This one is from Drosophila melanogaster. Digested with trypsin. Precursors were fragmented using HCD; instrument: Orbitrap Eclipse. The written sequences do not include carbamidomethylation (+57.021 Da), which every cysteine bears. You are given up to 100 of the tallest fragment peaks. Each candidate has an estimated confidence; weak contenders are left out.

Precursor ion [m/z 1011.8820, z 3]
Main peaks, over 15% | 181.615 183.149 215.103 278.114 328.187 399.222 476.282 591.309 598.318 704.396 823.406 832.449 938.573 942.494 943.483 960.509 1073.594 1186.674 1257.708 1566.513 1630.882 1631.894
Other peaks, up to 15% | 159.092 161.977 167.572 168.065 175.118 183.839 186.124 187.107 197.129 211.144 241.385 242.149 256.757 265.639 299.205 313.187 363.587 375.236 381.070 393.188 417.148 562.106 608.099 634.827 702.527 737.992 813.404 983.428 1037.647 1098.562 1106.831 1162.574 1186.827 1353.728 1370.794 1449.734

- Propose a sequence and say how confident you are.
  DVIAQAQSGTGKTATFSIAILQQIDTSIR
Certainty: confident, 99%
Lower-ranked matches: none in contention

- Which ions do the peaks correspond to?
  * 175.118 = y1
* 375.236 = y3
* 476.282 = y4
* 591.309 = y5
* 704.396 = y6
* 832.449 = y7
* 960.509 = y8
* 1073.594 = y9
* 1186.674 = y10
* 1257.708 = y11
* 1370.794 = y12
* 1353.728 = y26^2
* 215.103 = b2
* 328.187 = b3
* 399.222 = b4
* 598.318 = b6
* 813.404 = b8
* 942.494 = y8-18
* 943.483 = y8-17
* 823.406 = b17-18^2
* 187.107 = a2
* 186.124 = GK internal
* 242.149 = LQ internal
* 313.187 = IAQ internal

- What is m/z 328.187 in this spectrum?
  The ion observed at m/z 328.187 is b3. It represents the first 3 residues (DVI), charge 1+.

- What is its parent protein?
  Eukaryotic initiation factor 4A (eIF4A, Q02748), residues 69 to 97; number of other genes with the same peptide: 1.